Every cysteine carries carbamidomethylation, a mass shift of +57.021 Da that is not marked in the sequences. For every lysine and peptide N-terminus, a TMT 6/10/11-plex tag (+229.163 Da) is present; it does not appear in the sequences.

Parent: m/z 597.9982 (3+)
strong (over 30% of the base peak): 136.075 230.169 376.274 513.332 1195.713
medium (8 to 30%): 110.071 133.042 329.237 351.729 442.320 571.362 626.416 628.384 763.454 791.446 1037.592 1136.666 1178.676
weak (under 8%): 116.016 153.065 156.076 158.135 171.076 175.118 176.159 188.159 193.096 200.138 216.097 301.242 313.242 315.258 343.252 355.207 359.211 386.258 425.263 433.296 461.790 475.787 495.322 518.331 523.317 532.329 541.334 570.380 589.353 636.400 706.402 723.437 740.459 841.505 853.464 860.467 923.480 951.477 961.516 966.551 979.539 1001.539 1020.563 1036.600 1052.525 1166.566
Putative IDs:
1. VIEGYCTNIHK: 99%
PTMs: only the fixed ones; Backbone bonds with an ion: 10 of 10; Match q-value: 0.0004; Order not fixed by the main ion series: none
Assigned peaks: 110.07 (immonium H), 133.04 (immonium C(cam)), 136.08 (immonium Y), 216.10 (internal-TN), 230.17 (tag ion), 301.24 (a1+), 329.24 (b1+), 376.27 (y1+), 442.32 (b2+), 495.32 (y2-H2O+), 513.33 (y2+), 571.36 (b3+), 626.42 (y3+), 628.38 (b4+), 723.44 (y4-NH3+), 740.46 (y4+), 763.45 (a5+), 791.45 (b5+), 841.51 (y5+), 923.48 (a6+), 951.48 (b6+), 1001.54 (y6+), 1052.53 (b7+), 1166.57 (b8+)

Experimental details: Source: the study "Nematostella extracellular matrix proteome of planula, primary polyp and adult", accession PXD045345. The sample is from Nematostella vectensis. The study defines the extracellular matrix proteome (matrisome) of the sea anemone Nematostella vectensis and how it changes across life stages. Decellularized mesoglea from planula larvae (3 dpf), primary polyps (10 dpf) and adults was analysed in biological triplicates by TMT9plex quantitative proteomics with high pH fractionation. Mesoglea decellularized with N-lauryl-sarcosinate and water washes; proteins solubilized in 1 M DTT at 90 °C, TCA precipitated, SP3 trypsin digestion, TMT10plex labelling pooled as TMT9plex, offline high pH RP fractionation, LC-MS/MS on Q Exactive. Experimental condition: material: decellularized mesoglea (extracellular matrix). Proteins were subjected to digestion with trypsin. Source instrument: Q Exactive.